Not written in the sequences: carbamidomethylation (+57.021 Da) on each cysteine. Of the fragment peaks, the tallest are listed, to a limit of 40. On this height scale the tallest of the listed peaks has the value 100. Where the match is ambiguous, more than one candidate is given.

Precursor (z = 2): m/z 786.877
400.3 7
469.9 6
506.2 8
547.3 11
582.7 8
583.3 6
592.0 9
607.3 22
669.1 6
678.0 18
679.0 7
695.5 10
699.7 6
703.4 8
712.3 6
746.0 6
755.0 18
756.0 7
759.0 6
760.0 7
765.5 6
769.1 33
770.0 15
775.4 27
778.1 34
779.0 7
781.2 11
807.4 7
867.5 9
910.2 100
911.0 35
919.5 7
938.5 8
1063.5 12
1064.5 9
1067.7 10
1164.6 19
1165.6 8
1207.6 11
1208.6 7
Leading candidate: FAM[+15.9949]GSGSTDGVFGPVK
Certainty: 0.99
Modifications: oxidation on M3
Formula: C69H105N17O23S
Matched intensity: 22%
Backbone bonds with an ion: 7 of 15
Termini: one end was not made by the enzyme
Order taken from the database: F1-A2, G4-S5, G6-S7, T8-D9, G10-V11, G13-K16
Explained peaks: 778.1 [parent-H2O(2+)]; 678.0 [y14(2+)]; 1063.5 [y11]; 547.3 [y5]; 1207.6 [y13]; 1064.5 [y11 13C]; 703.4 [y7]; 400.3 [y4]; 919.5 [y9]; 1208.6 [y13 13C]

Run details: Conditions of this sample: run type: standard; material: synthetic tryptic peptide pool. The mass spectrometer used was Orbitrap Fusion ETD, with CID as the fragmentation method. Fragments were measured at unit resolution, so match them within 0.5 m/z. Sample: chemically synthesised peptides.